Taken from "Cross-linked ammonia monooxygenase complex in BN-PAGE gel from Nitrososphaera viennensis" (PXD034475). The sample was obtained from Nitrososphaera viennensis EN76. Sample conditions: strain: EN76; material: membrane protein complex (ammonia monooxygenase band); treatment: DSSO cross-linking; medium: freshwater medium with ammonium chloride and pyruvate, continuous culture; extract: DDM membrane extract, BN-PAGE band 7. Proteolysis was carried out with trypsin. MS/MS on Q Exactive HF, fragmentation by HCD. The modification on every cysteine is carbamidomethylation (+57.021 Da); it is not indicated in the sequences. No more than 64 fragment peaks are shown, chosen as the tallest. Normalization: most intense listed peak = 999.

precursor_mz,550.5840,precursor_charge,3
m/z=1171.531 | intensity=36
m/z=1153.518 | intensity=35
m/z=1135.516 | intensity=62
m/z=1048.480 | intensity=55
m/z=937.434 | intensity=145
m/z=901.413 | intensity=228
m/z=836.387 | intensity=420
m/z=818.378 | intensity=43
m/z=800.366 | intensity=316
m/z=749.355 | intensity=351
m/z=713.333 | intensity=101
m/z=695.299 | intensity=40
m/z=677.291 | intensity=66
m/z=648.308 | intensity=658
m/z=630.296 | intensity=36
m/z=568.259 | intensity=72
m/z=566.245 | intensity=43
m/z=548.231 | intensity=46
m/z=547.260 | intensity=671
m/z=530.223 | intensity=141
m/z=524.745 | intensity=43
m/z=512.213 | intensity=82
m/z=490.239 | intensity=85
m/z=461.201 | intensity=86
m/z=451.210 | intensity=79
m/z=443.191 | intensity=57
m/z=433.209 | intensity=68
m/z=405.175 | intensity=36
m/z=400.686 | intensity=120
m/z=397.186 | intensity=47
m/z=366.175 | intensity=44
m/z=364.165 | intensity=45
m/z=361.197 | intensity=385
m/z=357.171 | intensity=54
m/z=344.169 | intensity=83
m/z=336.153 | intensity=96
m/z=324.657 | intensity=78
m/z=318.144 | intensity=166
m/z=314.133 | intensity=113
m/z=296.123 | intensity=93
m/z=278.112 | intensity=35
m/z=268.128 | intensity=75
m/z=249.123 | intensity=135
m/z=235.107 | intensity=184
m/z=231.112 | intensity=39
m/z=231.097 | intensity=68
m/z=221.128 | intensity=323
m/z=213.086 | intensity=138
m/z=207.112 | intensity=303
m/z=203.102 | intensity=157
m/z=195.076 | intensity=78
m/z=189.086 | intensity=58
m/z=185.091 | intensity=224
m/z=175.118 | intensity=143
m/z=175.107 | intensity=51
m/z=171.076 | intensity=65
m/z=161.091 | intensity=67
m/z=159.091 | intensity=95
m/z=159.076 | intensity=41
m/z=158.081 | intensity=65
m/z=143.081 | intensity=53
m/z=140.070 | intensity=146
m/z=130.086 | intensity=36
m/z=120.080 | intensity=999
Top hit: ETTFSFTSTTGEWR, very strong, 99%
Explained intensity: 72%
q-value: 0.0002
Source protein: PEFG-CTERM sorting domain-containing protein (NVIE_013530, A0A060HPV9)
Residues: 116-129
Taxon: Nitrososphaera viennensis
Annotation:
120.080 → imm(F)
159.076 → internal TG
159.091 → imm(W)
161.091 → internal TS-CO
171.076 → internal TS-H2O
175.118 → y1
189.086 → internal TS
203.102 → a2
207.112 → internal FS-CO
213.086 → b2-H2O
221.128 → internal TF-CO
231.097 → b2
231.112 → internal TF-H2O
235.107 → internal FS
249.123 → internal TF
314.133 → b3-H2O
318.144 → internal TFS-H2O
324.657 → y5++
336.153 → internal TFS
344.169 → y2-NH3
361.197 → y2
366.175 → y6-H2O++
461.201 → b4-H2O
490.239 → y3
547.260 → y4
548.231 → b5-H2O
566.245 → b5
630.296 → y5-H2O
648.308 → y5
695.299 → b6-H2O
749.355 → y6
818.378 → y7-H2O
836.387 → y7
937.434 → y8
1153.518 → y10-H2O
1171.531 → y10